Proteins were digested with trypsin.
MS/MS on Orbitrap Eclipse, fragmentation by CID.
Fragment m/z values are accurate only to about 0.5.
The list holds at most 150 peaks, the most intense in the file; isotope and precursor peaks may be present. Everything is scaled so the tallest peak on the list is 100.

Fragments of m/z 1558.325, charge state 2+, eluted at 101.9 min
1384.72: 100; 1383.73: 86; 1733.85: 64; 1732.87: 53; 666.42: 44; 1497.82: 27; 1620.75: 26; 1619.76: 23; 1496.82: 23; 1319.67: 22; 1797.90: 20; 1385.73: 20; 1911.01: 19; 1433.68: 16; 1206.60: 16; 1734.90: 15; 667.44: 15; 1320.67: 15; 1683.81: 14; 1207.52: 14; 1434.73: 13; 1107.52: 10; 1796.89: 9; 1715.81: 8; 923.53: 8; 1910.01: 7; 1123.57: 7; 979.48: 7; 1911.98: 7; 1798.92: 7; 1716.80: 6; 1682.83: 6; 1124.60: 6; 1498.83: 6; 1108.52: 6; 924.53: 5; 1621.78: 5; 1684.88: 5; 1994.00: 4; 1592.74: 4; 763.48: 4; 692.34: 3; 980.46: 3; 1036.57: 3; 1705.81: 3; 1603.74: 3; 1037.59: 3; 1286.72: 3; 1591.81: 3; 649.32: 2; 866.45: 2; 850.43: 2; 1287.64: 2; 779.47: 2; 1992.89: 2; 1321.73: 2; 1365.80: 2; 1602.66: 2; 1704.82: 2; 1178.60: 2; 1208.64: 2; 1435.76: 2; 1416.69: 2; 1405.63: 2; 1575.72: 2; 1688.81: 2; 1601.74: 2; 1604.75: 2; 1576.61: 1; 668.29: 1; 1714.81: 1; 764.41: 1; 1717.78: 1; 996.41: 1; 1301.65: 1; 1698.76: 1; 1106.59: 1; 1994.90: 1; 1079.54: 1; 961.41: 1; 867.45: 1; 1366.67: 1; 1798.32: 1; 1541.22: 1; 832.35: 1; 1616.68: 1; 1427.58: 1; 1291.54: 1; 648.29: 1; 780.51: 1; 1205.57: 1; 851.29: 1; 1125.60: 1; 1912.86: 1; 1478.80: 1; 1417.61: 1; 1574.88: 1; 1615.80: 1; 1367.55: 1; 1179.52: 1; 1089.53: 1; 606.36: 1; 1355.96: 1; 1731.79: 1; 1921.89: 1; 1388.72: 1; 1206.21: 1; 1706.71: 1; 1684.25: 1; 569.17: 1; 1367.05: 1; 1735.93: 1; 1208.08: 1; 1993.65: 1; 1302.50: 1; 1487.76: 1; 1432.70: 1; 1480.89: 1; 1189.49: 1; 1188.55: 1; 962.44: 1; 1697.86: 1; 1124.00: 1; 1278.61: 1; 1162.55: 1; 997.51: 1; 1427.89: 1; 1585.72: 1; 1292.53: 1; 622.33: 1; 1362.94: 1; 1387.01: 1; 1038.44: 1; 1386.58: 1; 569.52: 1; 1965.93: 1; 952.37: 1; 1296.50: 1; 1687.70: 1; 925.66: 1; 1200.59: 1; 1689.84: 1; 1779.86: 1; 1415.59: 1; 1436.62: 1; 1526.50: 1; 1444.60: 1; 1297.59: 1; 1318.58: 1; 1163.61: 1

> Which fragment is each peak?
y6+ 666.42, y7+ +I 779.47, y8+ +S 866.45, y9+ +G 923.53, y10+ +L 1036.57, y11+ +S 1123.57, y12+ +Y 1286.72, y13+ +P 1383.73, y14+ +L 1496.82, y15+ +W 1682.83, y16+ +N 1796.89, y17+ +L 1910.01, b4+ 692.34, b5+ +A 763.48, b6+ +S 850.43, b7+ +E 979.48, b8+ +Q 1107.52, b9+ +V 1206.60, b10+ +L 1319.67, b11+ +N 1433.68, b12+ +W 1619.76, b13+ +L 1732.87, b15+ +PY 1992.89, y6-NH3+ 649.32, y13-H2O+ 1365.80, b12-NH3+ 1602.66, b13-NH3+ 1715.81, a12+ 1591.81, a13+ 1704.82, y6+ 13C 667.44, b5+ 13C 764.41, y7+ 13C 780.51, b6+ 13C 851.29, y8+ 13C 867.45, y9+ 13C 924.53, b7+ 13C 980.46, b8+ 13C 1108.52, b9+ 13C 1207.52, y12+ 13C 1287.64, b10+ 13C 1320.67, b11+ 13C 1434.73, b12+ 13C 1620.75, b13-NH3+ 13C 1716.80, b13+ 13C 1733.85

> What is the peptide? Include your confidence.
(+304.21)-DGSQASEQVLNWLPYSLGSIPPTVPR
Probability: 0.99

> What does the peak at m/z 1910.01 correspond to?
mz=1910.01; ion=y17+; description=the last 17 residues (LNWLPYSLGSIPPTVPR), charge 1+

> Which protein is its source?
Uncharacterized protein (KY5_6405c, A0A291QIZ3), residues 56 to 81.

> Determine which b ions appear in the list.
b4, b5, b6, b7, b8, b9, b10, b11, b12, b13 and b15.

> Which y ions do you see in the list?
y6, y7, y8, y9, y10, y11, y12, y13, y14, y15, y16 and y17.